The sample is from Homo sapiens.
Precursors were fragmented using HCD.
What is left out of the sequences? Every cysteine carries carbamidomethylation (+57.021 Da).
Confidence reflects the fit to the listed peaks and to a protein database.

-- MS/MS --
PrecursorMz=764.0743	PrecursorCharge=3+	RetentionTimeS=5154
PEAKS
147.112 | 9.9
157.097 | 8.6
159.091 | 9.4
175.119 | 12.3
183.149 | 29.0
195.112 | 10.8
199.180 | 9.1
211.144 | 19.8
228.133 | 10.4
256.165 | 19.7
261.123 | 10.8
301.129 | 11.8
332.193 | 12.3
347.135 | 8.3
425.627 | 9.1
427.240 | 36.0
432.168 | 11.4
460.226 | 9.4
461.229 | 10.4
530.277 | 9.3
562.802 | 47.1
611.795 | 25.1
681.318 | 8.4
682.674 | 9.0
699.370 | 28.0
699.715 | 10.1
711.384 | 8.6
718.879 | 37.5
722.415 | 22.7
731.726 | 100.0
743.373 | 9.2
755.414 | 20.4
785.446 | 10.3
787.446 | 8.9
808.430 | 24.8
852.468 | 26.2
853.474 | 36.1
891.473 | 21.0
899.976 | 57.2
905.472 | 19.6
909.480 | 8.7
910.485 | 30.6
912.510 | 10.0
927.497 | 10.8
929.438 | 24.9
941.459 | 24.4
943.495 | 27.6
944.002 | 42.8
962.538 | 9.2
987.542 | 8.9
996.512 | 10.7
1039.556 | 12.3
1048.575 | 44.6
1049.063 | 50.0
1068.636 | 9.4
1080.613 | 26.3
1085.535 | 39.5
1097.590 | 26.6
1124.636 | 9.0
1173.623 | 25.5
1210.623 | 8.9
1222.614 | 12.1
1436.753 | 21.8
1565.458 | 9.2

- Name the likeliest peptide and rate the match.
  * PPPLSPPVLGLHGVTFGYQ[Deamidated]GQK	85%

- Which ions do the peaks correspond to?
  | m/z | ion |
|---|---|
| 147.112 | y1 +K |
| 332.193 | y3 +GQ |
| 461.229 | y4 +Q[Deamidated] |
| 681.318 | y6 +GY |
| 929.438 | y8 +TF |
| 1085.535 | y10 +GV |
| 611.795 | y11^2 +H |
| 899.976 | y17^2 |
| 943.495 | y18^2 +S |
| 1048.575 | y20^2 +PL |
| 731.726 | y21^3 +P |
| 195.112 | b2 +PP |
| 785.446 | b8 |
| 1068.636 | b11 +LGL |
| 891.473 | y17-NH3^2 |
| 1039.556 | y20-H2O^2 |
| 944.002 | y18^2 M+1 |